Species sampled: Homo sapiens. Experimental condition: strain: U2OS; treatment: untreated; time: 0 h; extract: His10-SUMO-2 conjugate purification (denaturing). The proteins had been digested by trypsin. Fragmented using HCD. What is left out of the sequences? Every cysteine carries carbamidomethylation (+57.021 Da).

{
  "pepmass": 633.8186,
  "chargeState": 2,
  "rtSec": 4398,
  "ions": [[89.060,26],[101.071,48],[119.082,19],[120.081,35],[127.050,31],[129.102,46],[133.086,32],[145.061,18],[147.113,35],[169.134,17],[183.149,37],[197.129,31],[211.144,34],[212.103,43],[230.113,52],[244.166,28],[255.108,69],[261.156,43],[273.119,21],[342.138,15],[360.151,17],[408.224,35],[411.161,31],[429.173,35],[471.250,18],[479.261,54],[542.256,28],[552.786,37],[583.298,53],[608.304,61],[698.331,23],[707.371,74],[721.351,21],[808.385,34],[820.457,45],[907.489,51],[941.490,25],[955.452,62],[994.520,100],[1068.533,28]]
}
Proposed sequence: (+43.01)-TQSSLVEAFNK (0.99)
Modifications: carbamylation on the N-terminus
Theoretical neutral mass: 1265.6252 Da
Residues the ladder does not order: none
Annotated peaks: immonium Q (101.071) | immonium F (120.081) | y1-H2O (129.102) | b1 (145.061) | y1 (147.113) | b2-H2O (255.108) | y2 (261.156) | b2 (273.119) | b3-H2O (342.138) | b3 (360.151) | y3 (408.224) | b4-H2O (429.173) | y4 (479.261) | b5-H2O (542.256) | y10-H2O++ (552.786) | y5 (608.304) | y6 (707.371) | y7 (820.457) | y8 (907.489) | y9 (994.520)